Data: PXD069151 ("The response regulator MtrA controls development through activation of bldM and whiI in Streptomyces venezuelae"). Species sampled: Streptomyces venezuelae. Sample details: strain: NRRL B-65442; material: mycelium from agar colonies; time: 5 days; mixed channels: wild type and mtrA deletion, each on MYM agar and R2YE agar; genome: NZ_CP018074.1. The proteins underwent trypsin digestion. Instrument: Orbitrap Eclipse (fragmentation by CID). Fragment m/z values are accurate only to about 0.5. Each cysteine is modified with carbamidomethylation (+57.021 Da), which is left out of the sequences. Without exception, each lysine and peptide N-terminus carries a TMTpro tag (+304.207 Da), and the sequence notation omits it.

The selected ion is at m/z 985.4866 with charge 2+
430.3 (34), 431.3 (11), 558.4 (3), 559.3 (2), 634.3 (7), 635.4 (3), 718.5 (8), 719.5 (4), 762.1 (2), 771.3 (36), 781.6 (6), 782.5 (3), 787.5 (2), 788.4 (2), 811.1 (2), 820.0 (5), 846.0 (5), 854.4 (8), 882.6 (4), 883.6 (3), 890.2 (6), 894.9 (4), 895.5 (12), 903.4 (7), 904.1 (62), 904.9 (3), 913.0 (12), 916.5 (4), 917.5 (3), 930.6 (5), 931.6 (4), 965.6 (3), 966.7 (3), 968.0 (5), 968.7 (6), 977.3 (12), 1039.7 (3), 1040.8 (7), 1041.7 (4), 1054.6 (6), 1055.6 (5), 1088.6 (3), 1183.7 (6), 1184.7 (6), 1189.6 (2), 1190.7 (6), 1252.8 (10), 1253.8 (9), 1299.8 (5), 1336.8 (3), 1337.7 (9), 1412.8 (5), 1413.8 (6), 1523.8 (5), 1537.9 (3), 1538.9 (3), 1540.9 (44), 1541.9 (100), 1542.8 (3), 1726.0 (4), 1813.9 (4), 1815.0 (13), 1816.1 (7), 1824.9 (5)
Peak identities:
| m/z | ion |
|---|---|
| 430.3 | y4 |
| 431.3 | y4 iso1 |
| 558.4 | y5 |
| 634.3 | b3 |
| 635.4 | b3 iso1 |
| 781.6 | b4 |
| 782.5 | b4 iso1 |
| 787.5 | y7 |
| 882.6 | b5 |
| 916.5 | y8 |
| 965.6 | b6-H2O |
| 1054.6 | b7 |
| 1088.6 | y10 |
| 1183.7 | b8 |
| 1189.6 | y11 |
| 1336.8 | y12 |
| 1412.8 | b10 |
| 1523.8 | b11-NH3 |
| 1540.9 | b11 |
Proposed peptides:
1. SEIFTTAEDNQPSVQ, 99%
Modifications: only the fixed ones
Molecular formula: C78[13C]7H133N19[15N]2O32
Calculated monoisotopic mass: 1968.9601 Da
Mass error: -0.7 ppm
Intensity explained: 26%
Bonds covered: 7 of 14
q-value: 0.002
Taxon: Streptomyces venezuelae
Neutral mass: 1968.959 Da
Peptide ends: one end was not made by the enzyme
Residues whose order the peaks leave open: S1-I3, T6-A7, D9-N10, P12-Q15